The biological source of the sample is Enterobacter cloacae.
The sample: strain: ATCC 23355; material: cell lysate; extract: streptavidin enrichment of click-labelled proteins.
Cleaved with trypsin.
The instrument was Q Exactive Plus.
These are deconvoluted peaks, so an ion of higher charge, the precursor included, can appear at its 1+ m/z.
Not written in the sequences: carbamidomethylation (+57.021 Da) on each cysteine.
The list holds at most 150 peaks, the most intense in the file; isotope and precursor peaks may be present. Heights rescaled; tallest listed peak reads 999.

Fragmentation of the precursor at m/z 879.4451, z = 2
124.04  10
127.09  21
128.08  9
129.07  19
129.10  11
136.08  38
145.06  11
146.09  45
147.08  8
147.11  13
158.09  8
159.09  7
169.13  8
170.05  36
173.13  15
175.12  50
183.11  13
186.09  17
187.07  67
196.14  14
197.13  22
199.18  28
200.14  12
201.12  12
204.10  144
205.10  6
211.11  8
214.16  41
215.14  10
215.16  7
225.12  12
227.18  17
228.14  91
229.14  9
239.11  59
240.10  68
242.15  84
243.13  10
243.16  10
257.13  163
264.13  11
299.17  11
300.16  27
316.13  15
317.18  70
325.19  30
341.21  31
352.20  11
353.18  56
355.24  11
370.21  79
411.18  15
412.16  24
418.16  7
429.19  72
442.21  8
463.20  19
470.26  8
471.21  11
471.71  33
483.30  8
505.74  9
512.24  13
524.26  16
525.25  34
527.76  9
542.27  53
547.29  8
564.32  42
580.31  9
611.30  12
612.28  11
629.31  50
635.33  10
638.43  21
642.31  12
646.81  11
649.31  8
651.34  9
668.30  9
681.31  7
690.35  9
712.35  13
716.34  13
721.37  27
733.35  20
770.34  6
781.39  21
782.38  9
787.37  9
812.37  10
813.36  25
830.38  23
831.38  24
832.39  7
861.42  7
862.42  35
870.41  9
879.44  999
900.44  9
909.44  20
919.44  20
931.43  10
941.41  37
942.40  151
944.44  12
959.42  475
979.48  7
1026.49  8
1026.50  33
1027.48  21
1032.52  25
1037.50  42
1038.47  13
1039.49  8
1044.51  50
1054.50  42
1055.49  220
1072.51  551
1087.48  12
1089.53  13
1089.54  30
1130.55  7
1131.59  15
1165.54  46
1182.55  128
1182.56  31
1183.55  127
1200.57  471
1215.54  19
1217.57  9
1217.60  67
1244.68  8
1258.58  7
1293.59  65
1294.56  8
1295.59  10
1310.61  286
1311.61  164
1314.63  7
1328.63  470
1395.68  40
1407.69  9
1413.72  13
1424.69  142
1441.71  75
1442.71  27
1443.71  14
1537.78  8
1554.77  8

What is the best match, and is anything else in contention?
QYHLSSNEIQQIINA
Reliability: secure

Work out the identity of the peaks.
879.44 p²⁺ | 1072.51 b9 | 959.42 b8 | 1200.57 b10 | 1328.63 b11 | 1310.61 b11-H2O | 1055.49 b9-NH3 | 1311.61 b11-H2O 13C | 257.13 int(QQ) | 942.40 b8-NH3 | 204.10 y2 | 1424.69 b12-NH3 | 1182.55 b10-H2O | 1183.55 b10-H2O 13C | 228.14 int(IN) | 242.15 int(IQ) | 370.21 int(IQQ) | 1441.71 b12 | 429.19 b3 | 317.18 y3 | 187.07 y2-NH3 | 542.27 b4 | 1044.51 a9 | 629.31 b5 | 1054.50 b9-H2O | 214.16 int(IQ-CO) | 136.08 immonium Y | 941.41 b8-H2O | 525.25 b4-NH3 | 199.18 int(II-CO) | 1442.71 b12 13C | 300.16 y3-NH3 | 813.36 b7-NH3 | 831.38 b7 13C | 412.16 b3-NH3 | 830.38 b7 | 227.18 int(II) | 186.09 y2-H2O | 524.26 b4-H2O | 173.13 int(LS-CO) | 411.18 b3-H2O | 1443.71 b12 13C2 | 1413.72 a12 | 712.35 b12-H2O²⁺ | 183.11 int(LS-H2O) | 716.34 b6 | 611.30 b5-H2O | 225.12 int(EI-H2O) | 201.12 int(LS) | 200.14 int(IN-CO) | 471.21 b8-H2O²⁺ | 299.17 y3-H2O | 355.24 int(QII) | 612.28 b5-NH3 | 264.13 a2 | 812.37 b7-H2O | 243.13 int(EI) | 215.14 int(EI-CO) | 931.43 a8 | 243.16 int(IQ) 13C | 229.14 int(IN) 13C | 483.30 int(IQQI) | 1537.78 b13-NH3 | 832.39 b7 13C2 | 418.16 int(SSNE) | 215.16 int(IQ-CO) 13C | 205.10 y2 13C

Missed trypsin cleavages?
No missed cleavages.

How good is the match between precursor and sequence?
From the calculated m/z, 879.4445, an error of +0.7 ppm follows.